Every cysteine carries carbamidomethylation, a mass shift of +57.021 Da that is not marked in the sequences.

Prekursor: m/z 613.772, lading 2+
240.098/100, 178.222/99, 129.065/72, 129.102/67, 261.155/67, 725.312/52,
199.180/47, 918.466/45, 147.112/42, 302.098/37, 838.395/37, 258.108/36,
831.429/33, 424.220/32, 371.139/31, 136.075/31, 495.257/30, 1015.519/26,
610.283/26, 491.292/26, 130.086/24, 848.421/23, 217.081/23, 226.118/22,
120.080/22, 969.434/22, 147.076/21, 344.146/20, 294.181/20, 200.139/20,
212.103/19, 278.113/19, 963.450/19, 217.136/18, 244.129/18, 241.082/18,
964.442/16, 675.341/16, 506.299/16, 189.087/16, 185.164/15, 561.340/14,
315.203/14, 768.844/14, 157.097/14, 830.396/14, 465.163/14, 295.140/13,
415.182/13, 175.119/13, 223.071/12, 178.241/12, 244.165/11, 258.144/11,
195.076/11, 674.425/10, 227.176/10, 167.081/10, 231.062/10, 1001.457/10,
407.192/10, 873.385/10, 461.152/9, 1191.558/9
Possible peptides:
#1 EQMLDDAYNK [0.99]
Modified residues: none
Molecular formula: C51H79N13O20S
Matched intensity: 45%
Cleavages seen: 8 of 9
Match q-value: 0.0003
Neutral mass: 1225.529 Da
Order taken from the database: E1-Q2
Annotation: [(129.10, "y(1)-H2O"), (130.09, "y(1)-NH3"), (136.08, "imm. Y"), (147.11, "y(1)"), (240.10, "b(2)-H2O"), (241.08, "b(2)-NH3"), (244.13, "y(2)-NH3"), (258.11, "b(2)"), (261.16, "y(2)"), (302.10, "DDA internal"), (344.15, "LDD internal"), (371.14, "b(3)-H2O"), (407.19, "y(3)-NH3"), (415.18, "LDDA internal"), (424.22, "y(3)"), (465.16, "DDAY internal"), (495.26, "y(4)"), (610.28, "y(5)"), (725.31, "y(6)"), (838.40, "y(7)"), (969.43, "y(8)")]

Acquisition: Species: Arabidopsis thaliana. Recorded for this sample: strain: Col-0; method: IP-MS, 140 min gradient, Orbitrap. Proteins were digested with trypsin. Frag. method: HCD.